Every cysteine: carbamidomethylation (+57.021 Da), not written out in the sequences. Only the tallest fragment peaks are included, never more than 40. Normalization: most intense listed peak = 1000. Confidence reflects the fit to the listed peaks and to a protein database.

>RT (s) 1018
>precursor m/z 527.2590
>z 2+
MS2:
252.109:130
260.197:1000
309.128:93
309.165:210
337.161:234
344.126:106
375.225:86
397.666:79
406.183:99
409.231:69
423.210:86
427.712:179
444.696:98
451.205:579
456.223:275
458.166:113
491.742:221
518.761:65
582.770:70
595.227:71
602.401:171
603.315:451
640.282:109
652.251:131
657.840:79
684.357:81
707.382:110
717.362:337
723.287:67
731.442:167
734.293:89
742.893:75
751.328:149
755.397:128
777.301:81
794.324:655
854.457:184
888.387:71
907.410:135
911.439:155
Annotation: y2 +IK at 260.197, y3 +D at 375.225, y5 +PM at 603.315, y6 +N at 717.362, y7++ +H at 427.712, y8 +G at 911.439, y8++ at 456.223, y9++ +A at 491.742, b4 at 337.161, b5 +N at 451.205, b8 +PMD at 794.324, b8++ at 397.666, b9 +I at 907.410, b8-NH3 at 777.301, a4 at 309.165, a5 at 423.210, int(HN) at 252.109, int(GHN) at 309.128, int(PMD) at 344.126, int(GHNP) at 406.183, int(NPMD) at 458.166
Best match: AAGHNPMDIK (almost certain)
Mods: none
Formula: C44H72N14O14S
Precursor error: -3.7 ppm
Bond coverage: 8 of 9
Species: Myxococcus xanthus
Termini: one end was not made by the enzyme
Residues the ladder does not order: P6-M7

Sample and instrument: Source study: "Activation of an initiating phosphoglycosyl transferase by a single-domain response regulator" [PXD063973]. This sample is of Myxococcus xanthus DK 1622 origin. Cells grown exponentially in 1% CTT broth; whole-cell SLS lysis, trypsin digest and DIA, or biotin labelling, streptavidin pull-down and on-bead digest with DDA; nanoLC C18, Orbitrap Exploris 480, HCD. The sample: strain: DK1622 background; material: cells. Protein cleavage by trypsin. Run on Orbitrap Exploris 480, fragmented with HCD.